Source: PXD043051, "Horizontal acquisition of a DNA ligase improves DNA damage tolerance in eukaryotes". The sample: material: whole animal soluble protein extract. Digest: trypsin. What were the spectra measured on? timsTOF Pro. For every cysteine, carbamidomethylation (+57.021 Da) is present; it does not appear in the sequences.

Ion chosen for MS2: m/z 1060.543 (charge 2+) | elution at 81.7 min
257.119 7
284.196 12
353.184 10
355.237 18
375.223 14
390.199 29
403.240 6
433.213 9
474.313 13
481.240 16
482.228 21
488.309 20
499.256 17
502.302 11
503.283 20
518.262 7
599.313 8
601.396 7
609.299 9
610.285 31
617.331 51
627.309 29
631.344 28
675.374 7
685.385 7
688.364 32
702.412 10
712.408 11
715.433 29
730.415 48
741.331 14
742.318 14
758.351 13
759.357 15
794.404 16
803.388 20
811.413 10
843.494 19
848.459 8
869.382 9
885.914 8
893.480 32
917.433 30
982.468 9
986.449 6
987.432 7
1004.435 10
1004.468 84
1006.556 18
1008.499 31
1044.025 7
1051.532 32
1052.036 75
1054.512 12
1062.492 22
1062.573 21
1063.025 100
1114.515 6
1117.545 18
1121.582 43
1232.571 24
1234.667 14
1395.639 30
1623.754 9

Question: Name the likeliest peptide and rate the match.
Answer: QQIEQMQIDYQNLLDIK
How sure: 99%

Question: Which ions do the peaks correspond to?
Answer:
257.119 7 ?
284.196 12 ?
353.184 10 b3-NH3
355.237 18 ?
375.223 14 y3
390.199 29 ?
403.240 6 ?
433.213 9 ?
474.313 13 ?
481.240 16 b4-H2O
482.228 21 b4-NH3
488.309 20 y4
499.256 17 b4
502.302 11 ?
503.283 20 ?
518.262 7 ?
599.313 8 a5
601.396 7 y5
609.299 9 b5-H2O
610.285 31 b5-NH3
617.331 51 ?
627.309 29 b5
631.344 28 ?
675.374 7 ?
685.385 7 ?
688.364 32 ?
702.412 10 ?
712.408 11 ?
715.433 29 y6
730.415 48 ?
741.331 14 ?
742.318 14 ?
758.351 13 b6
759.357 15 ?
794.404 16 ?
803.388 20 ?
811.413 10 y13++
843.494 19 y7
848.459 8 ?
869.382 9 b7-NH3
885.914 8 ?
893.480 32 ?
917.433 30 ?
982.468 9 b8-NH3
986.449 6 ?
987.432 7 ?
1004.435 10 ?
1004.468 84 ?
1006.556 18 y8
1008.499 31 ?
1044.025 7 ?
1051.532 32 precursor-H2O++
1052.036 75 precursor-H2O++ isotope
1054.512 12 ?
1062.492 22 ?
1062.573 21 ?
1063.025 100 ?
1114.515 6 b9
1117.545 18 ?
1121.582 43 y9
1232.571 24 ?
1234.667 14 y10
1395.639 30 ?
1623.754 9 ?

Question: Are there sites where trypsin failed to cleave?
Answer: No.

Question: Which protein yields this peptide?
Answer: Lamin (XAT740_LOCUS21274, A0A814T7N2, Adineta ricciae), residues 348 to 364; number of other genes with the same peptide: 3.